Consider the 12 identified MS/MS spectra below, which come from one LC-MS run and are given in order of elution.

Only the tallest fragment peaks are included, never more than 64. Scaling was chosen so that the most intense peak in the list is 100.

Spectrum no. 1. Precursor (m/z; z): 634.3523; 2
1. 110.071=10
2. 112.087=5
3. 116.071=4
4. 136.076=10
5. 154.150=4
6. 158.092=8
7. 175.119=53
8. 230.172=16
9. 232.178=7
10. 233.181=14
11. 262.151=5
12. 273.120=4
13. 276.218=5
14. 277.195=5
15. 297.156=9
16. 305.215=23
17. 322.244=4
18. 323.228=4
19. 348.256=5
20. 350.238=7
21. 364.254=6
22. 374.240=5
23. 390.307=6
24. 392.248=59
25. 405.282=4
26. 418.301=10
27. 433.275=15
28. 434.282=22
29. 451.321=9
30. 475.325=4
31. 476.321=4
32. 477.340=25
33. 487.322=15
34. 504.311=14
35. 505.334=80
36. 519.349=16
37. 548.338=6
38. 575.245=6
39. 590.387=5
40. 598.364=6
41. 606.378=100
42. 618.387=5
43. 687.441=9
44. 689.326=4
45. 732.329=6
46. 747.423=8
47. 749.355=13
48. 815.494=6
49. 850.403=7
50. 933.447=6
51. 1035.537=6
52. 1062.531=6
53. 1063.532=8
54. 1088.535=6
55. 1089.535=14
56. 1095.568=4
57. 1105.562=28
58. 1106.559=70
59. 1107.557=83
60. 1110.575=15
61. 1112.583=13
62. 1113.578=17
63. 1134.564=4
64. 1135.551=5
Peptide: [TMTpro]-LTPAQYDR
Estimated confidence: high, 98%
Precursor error: +0.6 ppm | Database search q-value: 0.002 | Organism: Homo sapiens | Order not shown by the fragments: P3-A4, Y6-D7
Interpreted peaks:
175.119: y1
749.355: y6
850.403: y7
418.301: b1
519.349: b2
687.441: b4
815.494: b5
158.092: y1-NH3
273.120: y2-NH3
732.329: y6-NH3
390.307: a1
112.087: immonium R-NH3
136.076: immonium Y
305.215: whole tag

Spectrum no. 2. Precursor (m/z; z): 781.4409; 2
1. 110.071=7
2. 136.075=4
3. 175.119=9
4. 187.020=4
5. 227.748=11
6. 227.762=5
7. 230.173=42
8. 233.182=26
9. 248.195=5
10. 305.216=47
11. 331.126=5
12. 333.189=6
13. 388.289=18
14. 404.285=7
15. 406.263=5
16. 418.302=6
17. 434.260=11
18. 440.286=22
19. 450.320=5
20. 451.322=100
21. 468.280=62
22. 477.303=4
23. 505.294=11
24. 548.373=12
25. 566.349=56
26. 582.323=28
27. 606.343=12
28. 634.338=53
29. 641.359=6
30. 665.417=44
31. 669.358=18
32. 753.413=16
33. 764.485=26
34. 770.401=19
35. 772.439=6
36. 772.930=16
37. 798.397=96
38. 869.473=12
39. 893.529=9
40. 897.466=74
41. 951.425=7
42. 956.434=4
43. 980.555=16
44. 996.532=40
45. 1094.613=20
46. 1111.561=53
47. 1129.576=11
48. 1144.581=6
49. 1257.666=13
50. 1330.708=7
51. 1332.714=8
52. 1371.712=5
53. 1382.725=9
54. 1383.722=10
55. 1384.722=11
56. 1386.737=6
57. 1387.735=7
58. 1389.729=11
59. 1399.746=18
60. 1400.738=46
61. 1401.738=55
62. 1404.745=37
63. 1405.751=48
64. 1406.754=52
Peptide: [TMTpro]-YNSEVVDK[TMTpro]
Estimated confidence: high, 99%
Precursor error: +1.8 ppm | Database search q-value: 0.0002 | Organism: Homo sapiens | Order not shown by the fragments: none
Interpreted peaks:
451.322: y1
566.349: y2
665.417: y3
764.485: y4
893.529: y5
980.555: y6
1094.613: y7
468.280: b1
582.323: b2
669.358: b3
798.397: b4
897.466: b5
996.532: b6
1111.561: b7
440.286: a1
641.359: a3
770.401: a4
869.473: a5
772.439: p-H2O^2+
772.930: p-NH3^2+
331.126: int NSE
136.075: immonium Y
305.216: whole tag

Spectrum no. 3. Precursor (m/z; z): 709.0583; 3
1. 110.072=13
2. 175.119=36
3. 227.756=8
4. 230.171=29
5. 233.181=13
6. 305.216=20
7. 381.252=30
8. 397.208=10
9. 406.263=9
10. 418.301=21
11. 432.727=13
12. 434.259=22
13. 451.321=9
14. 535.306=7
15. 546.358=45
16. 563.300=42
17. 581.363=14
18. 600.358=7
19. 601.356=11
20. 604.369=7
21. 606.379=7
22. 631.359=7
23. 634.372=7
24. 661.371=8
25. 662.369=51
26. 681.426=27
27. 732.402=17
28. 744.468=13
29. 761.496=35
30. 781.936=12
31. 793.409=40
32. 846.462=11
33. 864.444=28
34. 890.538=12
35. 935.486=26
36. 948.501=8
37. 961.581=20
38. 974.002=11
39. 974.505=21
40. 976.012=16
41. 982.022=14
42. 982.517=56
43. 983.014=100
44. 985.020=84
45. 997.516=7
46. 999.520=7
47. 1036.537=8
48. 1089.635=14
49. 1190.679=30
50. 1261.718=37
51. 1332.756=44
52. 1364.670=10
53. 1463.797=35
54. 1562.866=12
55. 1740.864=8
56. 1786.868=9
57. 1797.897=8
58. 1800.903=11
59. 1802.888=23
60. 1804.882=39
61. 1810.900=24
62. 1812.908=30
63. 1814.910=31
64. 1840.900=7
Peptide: [TMTpro]-EEVMAATQAEGPK[TMTpro]R
Estimated confidence: high, 99%
Precursor error: +1.7 ppm | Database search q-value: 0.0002 | Organism: Homo sapiens | Order not shown by the fragments: G11-K13
Interpreted peaks:
175.119: y1
761.496: y4
381.252: y4^2+
890.538: y5
961.581: y6
1089.635: y7
1190.679: y8
1261.718: y9
631.359: y9^2+
1332.756: y10
1463.797: y11
732.402: y11^2+
1562.866: y12
781.936: y12^2+
846.462: y13^2+
434.259: b1
563.300: b2
662.369: b3
793.409: b4
864.444: b5
935.486: b6
1036.537: b7
1364.670: b10
744.468: y4-NH3
406.263: a1
535.306: a2
634.372: a3
305.216: whole tag

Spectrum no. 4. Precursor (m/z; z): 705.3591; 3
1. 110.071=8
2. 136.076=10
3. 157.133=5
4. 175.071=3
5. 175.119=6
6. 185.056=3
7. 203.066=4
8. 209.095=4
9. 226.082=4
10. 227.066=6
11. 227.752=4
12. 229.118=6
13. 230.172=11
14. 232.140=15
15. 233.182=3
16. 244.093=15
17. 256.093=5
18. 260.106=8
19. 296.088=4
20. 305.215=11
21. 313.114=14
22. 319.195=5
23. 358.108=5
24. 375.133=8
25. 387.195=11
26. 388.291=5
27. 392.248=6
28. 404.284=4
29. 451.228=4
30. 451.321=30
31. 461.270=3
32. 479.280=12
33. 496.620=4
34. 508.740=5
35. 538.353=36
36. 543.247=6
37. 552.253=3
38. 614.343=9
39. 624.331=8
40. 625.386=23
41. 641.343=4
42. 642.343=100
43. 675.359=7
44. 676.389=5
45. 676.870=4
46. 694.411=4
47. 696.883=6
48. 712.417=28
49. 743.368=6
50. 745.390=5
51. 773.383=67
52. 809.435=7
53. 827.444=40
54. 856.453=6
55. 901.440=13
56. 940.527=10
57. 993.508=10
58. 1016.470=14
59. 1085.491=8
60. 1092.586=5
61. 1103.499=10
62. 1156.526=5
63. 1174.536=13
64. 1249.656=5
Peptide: [TMTpro]-SSYMQDSAIDSSSK[TMTpro]
Estimated confidence: high, 99%
Precursor error: +2.8 ppm | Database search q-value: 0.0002 | Organism: Homo sapiens | Order not shown by the fragments: none
Interpreted peaks:
451.321: y1
538.353: y2
625.386: y3
712.417: y4
827.444: y5
940.527: y6
392.248: b1
479.280: b2
642.343: b3
773.383: b4
901.440: b5
1016.470: b6
1103.499: b7
1174.536: b8
694.411: y4-H2O
809.435: y5-H2O
461.270: b2-H2O
624.331: b3-H2O
1085.491: b7-H2O
1156.526: b8-H2O
614.343: a3
745.390: a4
175.071: int SS
185.056: int DS-H2O
203.066: int DS
229.118: int ID
244.093: int QD
260.106: int MQ
375.133: int MQD
136.076: immonium Y
305.215: whole tag

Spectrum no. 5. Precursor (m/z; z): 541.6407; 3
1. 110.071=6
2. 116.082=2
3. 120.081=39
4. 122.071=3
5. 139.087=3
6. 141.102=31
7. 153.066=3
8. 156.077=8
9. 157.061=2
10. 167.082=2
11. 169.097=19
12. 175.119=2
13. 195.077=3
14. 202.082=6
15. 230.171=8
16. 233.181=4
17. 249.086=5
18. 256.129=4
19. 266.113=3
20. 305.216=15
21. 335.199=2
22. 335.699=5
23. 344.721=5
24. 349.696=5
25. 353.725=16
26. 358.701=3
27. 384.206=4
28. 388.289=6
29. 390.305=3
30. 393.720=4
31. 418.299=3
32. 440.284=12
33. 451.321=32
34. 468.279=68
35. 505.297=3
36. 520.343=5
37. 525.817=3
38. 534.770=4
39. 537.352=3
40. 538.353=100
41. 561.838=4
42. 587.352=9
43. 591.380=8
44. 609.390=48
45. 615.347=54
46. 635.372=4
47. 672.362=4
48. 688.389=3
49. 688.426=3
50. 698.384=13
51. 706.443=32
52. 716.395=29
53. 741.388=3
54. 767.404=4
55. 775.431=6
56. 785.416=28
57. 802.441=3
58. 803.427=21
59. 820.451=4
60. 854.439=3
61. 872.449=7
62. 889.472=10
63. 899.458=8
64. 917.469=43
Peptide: [TMTpro]-YFTSNPASK[TMTpro]
Estimated confidence: high, 99%
Precursor error: +2.6 ppm | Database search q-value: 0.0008 | Organism: Homo sapiens | Order not shown by the fragments: none
Interpreted peaks:
451.321: y1
538.353: y2
609.390: y3
706.443: y4
353.725: y4^2+
468.279: b1
615.347: b2
716.395: b3
803.427: b4
917.469: b5
520.343: y2-H2O
591.380: y3-H2O
688.426: y4-H2O
344.721: y4-H2O^2+
698.384: b3-H2O
785.416: b4-H2O
899.458: b5-H2O
440.284: a1
587.352: a2
775.431: a4
889.472: a5
141.102: int PA-CO
169.097: int PA
202.082: int SN
256.129: int PAS
120.081: immonium F
305.216: whole tag

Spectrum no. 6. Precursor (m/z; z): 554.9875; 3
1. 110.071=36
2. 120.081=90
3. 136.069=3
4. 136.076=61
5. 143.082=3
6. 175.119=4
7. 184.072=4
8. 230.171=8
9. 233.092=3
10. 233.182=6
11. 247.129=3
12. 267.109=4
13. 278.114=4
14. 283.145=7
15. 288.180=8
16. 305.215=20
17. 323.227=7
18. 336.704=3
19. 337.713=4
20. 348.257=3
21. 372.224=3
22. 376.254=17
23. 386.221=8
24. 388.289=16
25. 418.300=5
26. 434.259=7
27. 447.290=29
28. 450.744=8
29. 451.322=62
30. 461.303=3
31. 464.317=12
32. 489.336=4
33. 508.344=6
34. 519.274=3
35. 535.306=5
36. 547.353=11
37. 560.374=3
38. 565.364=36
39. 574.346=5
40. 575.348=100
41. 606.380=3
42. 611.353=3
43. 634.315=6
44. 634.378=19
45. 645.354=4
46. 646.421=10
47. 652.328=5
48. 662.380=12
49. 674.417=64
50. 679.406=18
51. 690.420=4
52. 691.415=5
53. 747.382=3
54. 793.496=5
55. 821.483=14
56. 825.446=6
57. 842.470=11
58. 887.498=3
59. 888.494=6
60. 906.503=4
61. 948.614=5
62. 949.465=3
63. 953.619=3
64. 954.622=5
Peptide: [TMTpro]-AAQVFYNNK[TMTpro]
Estimated confidence: high, 99%
Precursor error: +1.2 ppm | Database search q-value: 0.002 | Organism: Homo sapiens | Order not shown by the fragments: none
Interpreted peaks:
451.322: y1
565.364: y2
679.406: y3
842.470: y4
376.254: b1
447.290: b2
575.348: b3
674.417: b4
821.483: b5
662.380: y3-NH3
825.446: y4-NH3
348.257: a1
547.353: a3
646.421: a4
793.496: a5
278.114: int YN
120.081: immonium F
136.076: immonium Y
305.215: whole tag

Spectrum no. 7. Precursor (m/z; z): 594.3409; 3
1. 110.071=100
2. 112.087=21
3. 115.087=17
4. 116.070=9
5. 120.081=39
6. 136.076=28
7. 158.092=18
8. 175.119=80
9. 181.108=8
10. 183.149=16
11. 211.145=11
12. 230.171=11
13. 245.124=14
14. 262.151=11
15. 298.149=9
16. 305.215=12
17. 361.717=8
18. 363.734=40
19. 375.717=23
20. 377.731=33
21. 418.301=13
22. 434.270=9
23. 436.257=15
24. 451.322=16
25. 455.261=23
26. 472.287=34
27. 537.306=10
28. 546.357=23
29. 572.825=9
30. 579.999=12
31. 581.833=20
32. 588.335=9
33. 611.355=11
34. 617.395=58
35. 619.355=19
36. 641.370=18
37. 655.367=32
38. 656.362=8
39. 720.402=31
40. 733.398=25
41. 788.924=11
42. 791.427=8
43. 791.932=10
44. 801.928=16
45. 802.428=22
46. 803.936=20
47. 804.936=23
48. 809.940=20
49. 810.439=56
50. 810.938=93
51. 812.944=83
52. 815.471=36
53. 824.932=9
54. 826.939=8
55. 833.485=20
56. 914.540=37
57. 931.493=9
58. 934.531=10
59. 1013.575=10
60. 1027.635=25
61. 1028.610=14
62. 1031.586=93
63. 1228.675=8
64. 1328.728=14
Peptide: [TMTpro]-MTGRPTLTFPISR
Estimated confidence: high, 99%
Precursor error: +1.0 ppm | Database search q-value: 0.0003 | Organism: Homo sapiens | Order not shown by the fragments: G3-R4, P10-I11
Interpreted peaks:
175.119: y1
262.151: y2
472.287: y4
619.355: y5
720.402: y6
833.485: y7
934.531: y8
1031.586: y9
436.257: b1
537.306: b2
375.717: b4^2+
581.833: b8^2+
655.367: b9^2+
158.092: y1-NH3
245.124: y2-NH3
455.261: y4-NH3
815.471: y7-H2O
1013.575: y9-H2O
1328.728: y12-NH3
733.398: b4-NH3
931.493: b6-NH3
572.825: b8-H2O^2+
588.335: p-H2O^3+
183.149: int PI-CO
211.145: int PI
112.087: immonium R-NH3
120.081: immonium F
305.215: whole tag

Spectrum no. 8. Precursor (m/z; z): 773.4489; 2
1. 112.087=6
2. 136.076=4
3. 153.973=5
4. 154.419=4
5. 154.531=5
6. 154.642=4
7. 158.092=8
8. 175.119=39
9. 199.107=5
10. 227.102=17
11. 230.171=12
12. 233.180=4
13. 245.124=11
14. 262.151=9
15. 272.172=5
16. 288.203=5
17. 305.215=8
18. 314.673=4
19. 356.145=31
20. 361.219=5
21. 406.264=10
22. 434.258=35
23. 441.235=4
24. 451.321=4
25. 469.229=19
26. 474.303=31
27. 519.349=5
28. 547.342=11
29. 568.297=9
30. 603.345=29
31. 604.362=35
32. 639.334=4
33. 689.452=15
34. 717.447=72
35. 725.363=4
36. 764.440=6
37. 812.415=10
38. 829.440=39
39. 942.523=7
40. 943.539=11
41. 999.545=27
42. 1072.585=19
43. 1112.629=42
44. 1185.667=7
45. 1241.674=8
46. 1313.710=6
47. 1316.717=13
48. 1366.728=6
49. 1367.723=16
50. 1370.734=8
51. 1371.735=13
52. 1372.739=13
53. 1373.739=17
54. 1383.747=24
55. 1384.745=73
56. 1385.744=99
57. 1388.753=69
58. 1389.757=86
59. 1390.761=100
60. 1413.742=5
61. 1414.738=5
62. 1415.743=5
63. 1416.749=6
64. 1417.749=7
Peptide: [TMTpro]-ELGLPEELVSR
Estimated confidence: high, 99%
Precursor error: +6.3 ppm | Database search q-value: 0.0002 | Organism: Homo sapiens | Order not shown by the fragments: P5-E6
Interpreted peaks:
175.119: y1
262.151: y2
361.219: y3
474.303: y4
603.345: y5
829.440: y7
942.523: y8
999.545: y9
1112.629: y10
434.258: b1
547.342: b2
604.362: b3
717.447: b4
943.539: b6
1072.585: b7
1185.667: b8
158.092: y1-NH3
245.124: y2-NH3
812.415: y7-NH3
406.264: a1
519.349: a2
689.452: a4
764.440: p-H2O^2+
356.145: int PEE
469.229: int LPEE
568.297: int PEELV
112.087: immonium R-NH3
305.215: whole tag

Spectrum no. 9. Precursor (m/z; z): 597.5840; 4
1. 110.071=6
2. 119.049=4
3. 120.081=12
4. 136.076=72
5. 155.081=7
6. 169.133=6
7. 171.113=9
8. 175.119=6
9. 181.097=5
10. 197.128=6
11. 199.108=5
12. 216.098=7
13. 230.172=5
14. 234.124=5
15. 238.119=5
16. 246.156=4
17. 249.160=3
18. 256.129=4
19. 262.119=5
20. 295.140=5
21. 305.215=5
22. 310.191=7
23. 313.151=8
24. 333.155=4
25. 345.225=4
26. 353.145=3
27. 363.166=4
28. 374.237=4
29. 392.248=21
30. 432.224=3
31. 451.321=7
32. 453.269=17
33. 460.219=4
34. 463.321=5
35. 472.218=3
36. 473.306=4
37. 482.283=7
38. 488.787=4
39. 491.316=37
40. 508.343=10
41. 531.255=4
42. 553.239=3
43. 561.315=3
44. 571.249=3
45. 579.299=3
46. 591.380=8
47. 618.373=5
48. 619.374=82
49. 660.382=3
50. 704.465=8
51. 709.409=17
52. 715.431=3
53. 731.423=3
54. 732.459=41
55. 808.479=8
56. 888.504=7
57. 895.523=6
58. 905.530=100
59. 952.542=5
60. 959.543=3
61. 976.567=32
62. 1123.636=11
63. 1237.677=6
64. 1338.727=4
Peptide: [TMTpro]-SVQLYGPTNFAPVINHVAR
Estimated confidence: high, 99%
Precursor error: -0.5 ppm | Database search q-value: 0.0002 | Organism: Homo sapiens | Order not shown by the fragments: I14-N15
Interpreted peaks:
175.119: y1
246.156: y2
345.225: y3
482.283: y4
709.409: y6
808.479: y7
905.530: y8
453.269: y8^2+
976.567: y9
488.787: y9^2+
1123.636: y10
1237.677: y11
1338.727: y12
392.248: b1
491.316: b2
619.374: b3
732.459: b4
895.523: b5
952.542: b6
579.299: y5-NH3
888.504: y8-NH3
959.543: y9-NH3
473.306: b2-H2O
715.431: b4-NH3
463.321: a2
591.380: a3
704.465: a4
155.081: int GP
169.133: int PV-CO
171.113: int VA
181.097: int PT-H2O
197.128: int PV
199.108: int PT
216.098: int TN
234.124: int NF-CO
238.119: int GPT-H2O
256.129: int GPT
262.119: int NF
295.140: int PTN-H2O
313.151: int PTN
333.155: int NFA
363.166: int TNF
460.219: int PTNF
531.255: int PTNFA
561.315: int PVINH
660.382: int PVINHV
110.071: immonium H
120.081: immonium F
136.076: immonium Y
305.215: whole tag

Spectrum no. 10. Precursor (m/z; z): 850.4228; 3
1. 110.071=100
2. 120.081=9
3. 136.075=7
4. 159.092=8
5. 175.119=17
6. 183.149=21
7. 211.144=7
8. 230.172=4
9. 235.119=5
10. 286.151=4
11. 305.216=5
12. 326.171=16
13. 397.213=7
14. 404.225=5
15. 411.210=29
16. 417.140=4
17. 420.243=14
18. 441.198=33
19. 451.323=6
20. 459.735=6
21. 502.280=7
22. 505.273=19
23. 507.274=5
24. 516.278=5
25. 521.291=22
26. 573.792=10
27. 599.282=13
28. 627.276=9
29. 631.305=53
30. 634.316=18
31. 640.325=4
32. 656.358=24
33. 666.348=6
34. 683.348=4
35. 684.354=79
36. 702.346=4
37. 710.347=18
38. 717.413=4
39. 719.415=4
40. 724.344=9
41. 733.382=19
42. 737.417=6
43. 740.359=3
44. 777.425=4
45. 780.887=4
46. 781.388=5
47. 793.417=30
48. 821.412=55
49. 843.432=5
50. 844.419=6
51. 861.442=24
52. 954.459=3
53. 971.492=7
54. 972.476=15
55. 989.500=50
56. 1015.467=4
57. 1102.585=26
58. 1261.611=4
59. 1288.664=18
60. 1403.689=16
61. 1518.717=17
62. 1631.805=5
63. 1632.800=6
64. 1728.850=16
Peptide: [TMTpro]-DTYHPLDDWIQQVETTQR
Estimated confidence: high, 99%
Precursor error: -2.1 ppm | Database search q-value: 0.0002 | Organism: Homo sapiens | Order not shown by the fragments: T16-Q17
Interpreted peaks:
175.119: y1
404.225: y3
505.273: y4
634.316: y5
733.382: y6
861.442: y7
989.500: y8
1102.585: y9
1288.664: y10
1403.689: y11
702.346: y11^2+
1518.717: y12
1631.805: y13
1728.850: y14
420.243: b1
521.291: b2
684.354: b3
821.412: b4
411.210: b4^2+
459.735: b5^2+
516.278: b6^2+
573.792: b7^2+
1261.611: b8
631.305: b8^2+
724.344: b9^2+
780.887: b10^2+
286.151: y2-NH3
843.432: y7-H2O
971.492: y8-H2O
972.476: y8-NH3
666.348: b3-H2O
507.274: b6-H2O^2+
656.358: a3
793.417: a4
844.419: p-H2O^3+
183.149: int PL-CO
211.144: int PL
235.119: int HP
326.171: int PLD
417.140: int DDW
441.198: int PLDD
627.276: int PLDDW
740.359: int PLDDWI
110.071: immonium H
136.075: immonium Y
159.092: immonium W
305.216: whole tag
781.388: b10^2+ isotope
1632.800: y13 isotope

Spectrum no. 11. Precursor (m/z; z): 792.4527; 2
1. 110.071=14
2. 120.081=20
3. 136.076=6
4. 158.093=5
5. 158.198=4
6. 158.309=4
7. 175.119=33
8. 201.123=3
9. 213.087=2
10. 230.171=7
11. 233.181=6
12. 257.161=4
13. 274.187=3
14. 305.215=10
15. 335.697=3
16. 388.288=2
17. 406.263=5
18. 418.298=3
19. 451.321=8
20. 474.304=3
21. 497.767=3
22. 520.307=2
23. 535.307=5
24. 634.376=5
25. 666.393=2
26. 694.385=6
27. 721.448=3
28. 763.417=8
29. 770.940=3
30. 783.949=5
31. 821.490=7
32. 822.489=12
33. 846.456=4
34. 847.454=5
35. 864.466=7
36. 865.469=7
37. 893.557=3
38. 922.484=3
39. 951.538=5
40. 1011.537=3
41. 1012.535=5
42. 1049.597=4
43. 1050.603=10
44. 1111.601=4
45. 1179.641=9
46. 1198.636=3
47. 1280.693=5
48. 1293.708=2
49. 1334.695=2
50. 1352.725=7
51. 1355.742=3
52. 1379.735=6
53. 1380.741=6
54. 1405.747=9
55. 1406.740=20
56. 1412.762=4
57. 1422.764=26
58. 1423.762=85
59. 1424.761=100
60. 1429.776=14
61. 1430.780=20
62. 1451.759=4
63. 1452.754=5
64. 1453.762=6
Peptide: [TMTpro]-TEVETFVSLVR
Estimated confidence: high, 99%
Precursor error: +1.1 ppm | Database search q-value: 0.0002 | Organism: Homo sapiens | Order not shown by the fragments: S8-L9
Interpreted peaks:
175.119: y1
274.187: y2
474.304: y4
821.490: y7
1049.597: y9
406.263: b1
535.307: b2
634.376: b3
763.417: b4
864.466: b5
1011.537: b6
158.093: y1-NH3
257.161: y2-NH3
846.456: b5-H2O
120.081: immonium F
305.215: whole tag
847.454: b5-H2O isotope
865.469: b5 isotope

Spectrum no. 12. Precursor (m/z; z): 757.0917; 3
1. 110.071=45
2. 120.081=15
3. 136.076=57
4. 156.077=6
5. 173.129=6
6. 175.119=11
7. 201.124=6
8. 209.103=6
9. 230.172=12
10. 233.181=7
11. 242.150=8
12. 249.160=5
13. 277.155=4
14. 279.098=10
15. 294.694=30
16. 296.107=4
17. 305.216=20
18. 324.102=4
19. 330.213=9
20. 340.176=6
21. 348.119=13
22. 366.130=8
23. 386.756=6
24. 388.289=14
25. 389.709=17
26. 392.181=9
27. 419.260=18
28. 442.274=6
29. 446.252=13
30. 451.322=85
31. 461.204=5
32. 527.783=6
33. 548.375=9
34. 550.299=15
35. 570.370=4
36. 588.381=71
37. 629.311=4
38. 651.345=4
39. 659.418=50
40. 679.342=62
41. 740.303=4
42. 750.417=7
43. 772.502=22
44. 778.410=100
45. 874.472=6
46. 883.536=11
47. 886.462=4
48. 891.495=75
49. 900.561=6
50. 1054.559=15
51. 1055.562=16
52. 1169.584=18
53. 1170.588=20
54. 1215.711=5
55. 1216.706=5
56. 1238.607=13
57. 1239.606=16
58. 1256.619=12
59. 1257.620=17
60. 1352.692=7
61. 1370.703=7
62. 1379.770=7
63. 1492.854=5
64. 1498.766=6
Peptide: [TMTpro]-NMEVLYDSLQLAHK[TMTpro]
Estimated confidence: high, 99%
Precursor error: +4.4 ppm | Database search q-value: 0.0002 | Organism: Homo sapiens | Order not shown by the fragments: none
Interpreted peaks:
451.322: y1
588.381: y2
294.694: y2^2+
659.418: y3
330.213: y3^2+
772.502: y4
386.756: y4^2+
900.561: y5
1215.711: y8
419.260: b1
550.299: b2
679.342: b3
778.410: b4
891.495: b5
1054.559: b6
1169.584: b7
1256.619: b8
570.370: y2-H2O
883.536: y5-NH3
442.274: y5-NH3^2+
874.472: b5-NH3
1238.607: b8-H2O
651.345: a3
750.417: a4
173.129: int SL-CO
201.124: int SL
209.103: int AH
242.150: int LQ
249.160: int LY-CO
277.155: int LY
279.098: int YD
348.119: int YDS-H2O
366.130: int YDS
392.181: int LYD
110.071: immonium H
136.076: immonium Y
305.216: whole tag
1055.562: b6 isotope
1170.588: b7 isotope
1216.706: y8 isotope
1239.606: b8-H2O isotope
1257.620: b8 isotope

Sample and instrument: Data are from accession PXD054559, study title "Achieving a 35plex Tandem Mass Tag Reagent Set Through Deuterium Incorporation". Material from Homo sapiens was analysed. Recorded for this sample: material: cells. Proteins were digested with trypsin. Acquired with HCD fragmentation.